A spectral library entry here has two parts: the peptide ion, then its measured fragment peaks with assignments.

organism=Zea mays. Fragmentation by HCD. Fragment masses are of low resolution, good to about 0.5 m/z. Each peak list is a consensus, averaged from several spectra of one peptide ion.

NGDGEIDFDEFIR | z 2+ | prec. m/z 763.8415
-----
129.2=265
130.1=125
136.0=273
141.2=65
143.1=65
144.2=81 (a2)
147.2=113
155.1=123 (b2-NH3)
158.2=62 (y1-NH3)
159.1=102
169.2=69
171.2=65
172.1=223 (b2)
173.2=121
175.1=310 (y1)
183.2=60
185.1=98
187.1=155
197.2=70
199.2=87
201.2=103
215.2=58
227.2=96
228.1=108
229.2=70
230.2=84
233.2=90
235.2=68
244.2=69
245.2=64
251.2=88
252.1=88
253.1=75
258.3=60
269.2=106 (b3-H2O)
270.1=151 (b3-NH3)
271.2=62
272.2=68
277.2=68
284.2=98
286.3=64
287.1=169 (b3)
288.2=151
302.2=114
319.2=59
327.2=72 (b4-NH3)
335.2=58
341.3=76
344.1=76 (b4)
359.2=61
369.1=108
371.3=72
392.2=122
393.2=59
395.4=60
418.2=71 (y3-NH3)
420.2=64
427.2=68
428.3=64
435.3=169 (y3)
438.2=148
439.2=72
445.3=63 (a5)
455.2=76 (b5-H2O)
456.2=175 (b5-NH3)
473.3=103 (b5)
476.2=59
494.3=58
542.4=66
551.5=61
564.4=424 (y4)
565.4=130 (y4 13C)
569.4=61 (b6-NH3)
589.3=61
604.5=74
662.4=60 (y5-NH3)
679.6=200 (y5)
680.4=74 (y5 13C)
718.6=63
720.6=70
746.6=64
790.7=67
826.5=562 (y6)
827.5=173 (y6 13C)
896.7=62
897.8=74
941.6=1000 (y7)
942.5=389 (y7 13C)
1004.6=66
1005.6=81
1006.7=75
1054.6=747 (y8)
1055.6=250 (y8 13C)
1155.8=93
1183.7=112 (y9)
1184.7=89 (y9 13C)
1240.7=391 (y10)
1241.7=184 (y10 13C)
1355.7=105 (y11)
1422.7=70
-----
Chance of being right: 99%

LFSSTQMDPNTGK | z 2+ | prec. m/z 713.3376
-----
129.5=81
135.8=29
136.8=48
137.6=39
138.2=27
147.2=46 (y1)
157.2=19
171.1=23
175.2=22
186.2=21 (y2-H2O)
204.3=73 (y2)
207.1=30
212.2=80
214.2=18
230.2=60
233.2=603 (a2)
234.2=61
235.1=50
240.1=21
258.2=38
261.2=261 (b2)
262.2=33
275.2=18
287.3=22 (y3-H2O)
299.2=22
304.3=24
305.2=97 (y3)
313.2=60
317.3=22
330.3=40 (b3-H2O)
343.2=20
348.3=79 (b3)
357.3=30
358.3=29
368.2=21
370.2=20
371.3=27
372.2=18
375.2=22
386.3=21
387.2=21
388.2=24
389.3=30
399.3=19
402.4=21 (y4-NH3)
404.3=23
405.2=22
417.3=20 (b4-H2O)
419.3=52 (y4)
428.2=28
436.9=27
455.3=19
457.4=33
459.3=20
476.3=28
480.3=23
481.3=26
487.5=47
491.4=19
498.4=100 (y5-H2O)
499.3=100 (y5-NH3)
500.4=42 (y5-NH3 13C)
515.4=19
516.4=1000 (y5)
517.3=192 (y5 13C)
518.4=33
522.0=35
530.8=20
556.6=26
565.5=25
574.5=22
613.4=19 (y6-H2O)
614.4=53 (y6-NH3)
629.5=18
631.4=193 (y6)
632.4=49 (y6 13C)
646.4=18
648.0=18
650.4=17
664.4=20 (b6)
744.4=20 (y7-H2O)
762.5=260 (y7)
763.5=71 (y7 13C)
872.5=41 (y8-H2O)
873.5=133 (y8-NH3)
874.5=46 (y8-NH3 13C)
890.5=116 (y8)
891.5=53 (y8 13C)
973.6=19
991.6=161 (y9)
992.6=60 (y9 13C)
1025.5=21
1078.6=154 (y10)
1079.6=49 (y10 13C)
1129.6=32
1147.6=27 (y11-H2O)
1148.6=42 (y11-NH3)
1165.6=422 (y11)
1166.6=163 (y11 13C)
1312.6=29 (y12)
-----
Chance of being right: 99%

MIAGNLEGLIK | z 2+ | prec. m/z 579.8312
-----
129.5=56
130.3=18
136.1=20
143.1=27
147.1=58 (y1)
157.2=30
159.1=19
169.2=19
171.2=18
172.2=366
173.2=35
175.2=21
185.2=32
187.2=19
199.3=17
200.2=15
201.2=19
215.3=12
217.2=1000 (a2)
218.2=52
219.2=24
240.2=13
242.2=15
243.2=43 (y2-NH3)
244.2=14
245.2=160 (b2)
246.2=17
260.2=44 (y2)
284.2=14
285.2=16
300.2=31
311.3=22
316.2=26 (b3)
328.2=23
353.3=13
356.3=25
369.3=13
373.3=24
385.3=17
396.4=15
397.3=21
413.3=18
414.3=15
424.4=17
430.4=128 (y4)
431.3=23 (y4 13C)
442.3=15
454.3=12
457.5=14
468.3=18
470.3=19
472.3=14
482.4=16
485.3=16
497.4=13
507.3=12
509.3=14
524.4=18
525.3=30
526.4=18
539.4=18
541.5=17
542.4=22 (y5-NH3)
549.4=12
553.4=26
556.5=14
559.4=74 (y5)
560.5=16 (y5 13C)
566.4=18
567.4=29
584.4=18
610.4=39
620.4=24
627.5=27
637.5=29
638.4=116
639.4=31
655.4=44 (y6-NH3)
672.5=56 (y6)
673.5=15 (y6 13C)
680.4=18
723.5=16
740.5=12
750.5=15
751.5=44
752.5=15
768.6=28
769.5=18
786.6=46
843.6=190 (y8)
844.6=47 (y8 13C)
894.6=16
896.6=14
897.6=19
913.9=12
914.6=692 (y9)
915.6=190 (y9 13C)
916.7=14
1027.7=63 (y10)
1028.7=24 (y10 13C)
-----
Chance of being right: 99%